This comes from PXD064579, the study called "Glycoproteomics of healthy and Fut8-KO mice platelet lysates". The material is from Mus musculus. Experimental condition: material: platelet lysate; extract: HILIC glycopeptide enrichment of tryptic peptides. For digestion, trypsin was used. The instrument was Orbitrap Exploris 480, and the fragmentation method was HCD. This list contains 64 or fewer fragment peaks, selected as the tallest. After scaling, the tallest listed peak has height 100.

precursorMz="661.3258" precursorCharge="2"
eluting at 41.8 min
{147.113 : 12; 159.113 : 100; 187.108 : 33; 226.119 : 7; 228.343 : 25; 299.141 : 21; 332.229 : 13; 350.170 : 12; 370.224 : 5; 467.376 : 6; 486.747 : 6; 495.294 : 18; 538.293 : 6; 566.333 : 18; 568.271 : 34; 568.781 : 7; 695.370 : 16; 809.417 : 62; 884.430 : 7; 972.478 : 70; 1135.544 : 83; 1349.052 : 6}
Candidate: SVYYNEAYGKK
Certainty: 99%
Mods: none
Chemical formula: C61H88N14O19
Precursor mass error: +1.5 ppm
Intensity explained: 84%
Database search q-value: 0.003
Protein's organism: Mus musculus
Residues whose order the peaks leave open: S1-V2, G9-K10
Fragment assignments: y(1) at 147.113, a(2) at 159.113, b(2) at 187.108, y(3) at 332.229, b(3) at 350.170, y(8)++ at 486.747, y(4) at 495.294, y(5) at 566.333, y(9)++ at 568.271, y(6) at 695.370, y(7) at 809.417, y(8) at 972.478, y(9) at 1135.544